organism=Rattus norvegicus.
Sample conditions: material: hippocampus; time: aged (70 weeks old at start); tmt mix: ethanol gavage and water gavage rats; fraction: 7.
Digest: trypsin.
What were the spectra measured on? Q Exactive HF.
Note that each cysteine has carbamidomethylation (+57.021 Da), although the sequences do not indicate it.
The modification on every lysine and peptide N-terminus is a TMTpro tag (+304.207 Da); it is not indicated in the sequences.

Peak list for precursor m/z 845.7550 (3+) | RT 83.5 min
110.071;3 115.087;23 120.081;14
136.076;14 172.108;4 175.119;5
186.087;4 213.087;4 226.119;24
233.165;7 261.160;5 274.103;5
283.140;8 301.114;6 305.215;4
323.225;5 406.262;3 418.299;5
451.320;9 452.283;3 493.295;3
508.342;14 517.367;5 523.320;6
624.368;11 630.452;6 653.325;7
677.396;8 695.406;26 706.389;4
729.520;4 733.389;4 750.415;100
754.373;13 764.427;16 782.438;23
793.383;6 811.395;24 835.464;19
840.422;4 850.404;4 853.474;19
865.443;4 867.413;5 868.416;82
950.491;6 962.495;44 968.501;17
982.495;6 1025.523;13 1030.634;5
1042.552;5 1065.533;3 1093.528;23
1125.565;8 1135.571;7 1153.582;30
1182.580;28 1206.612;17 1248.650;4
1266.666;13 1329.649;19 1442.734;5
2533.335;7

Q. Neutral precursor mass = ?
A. First m/z − 1.00728, then × 3: 2534.243 Da.

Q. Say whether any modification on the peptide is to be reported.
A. No, none to report.

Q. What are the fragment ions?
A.
120.081  imm(F)
136.076  imm(Y)
175.119  y1
213.087  int(PD)
226.119  int(PQ)
233.165  int(LF-28)
261.160  int(LF)
283.140  int(GPQ)
305.215  tag ion
406.262  b1
493.295  b2
653.325  b3
733.389  y6-17
750.415  y6
754.373  b4
793.383  b5-18
811.395  b5
840.422  a6
850.404  b6-18
865.443  y7
868.416  b6
962.495  y8
1065.533  a8
1093.528  b8
1125.565  y9
1182.580  y10
1206.612  b9
1329.649  y11
1442.734  y12

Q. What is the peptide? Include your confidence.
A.
1. TSCTGGPQLFGYPDPTYLTR - 0.99

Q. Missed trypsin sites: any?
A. No.

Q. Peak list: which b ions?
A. b1, b2, b3, b4, b5, b6, b8 and b9.

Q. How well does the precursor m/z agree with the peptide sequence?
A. Calculated m/z 845.7551 implies an error of -0.2 ppm.

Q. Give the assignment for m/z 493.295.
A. The peak at m/z 493.295 is b2: the first 2 residues (TS), charge 1+.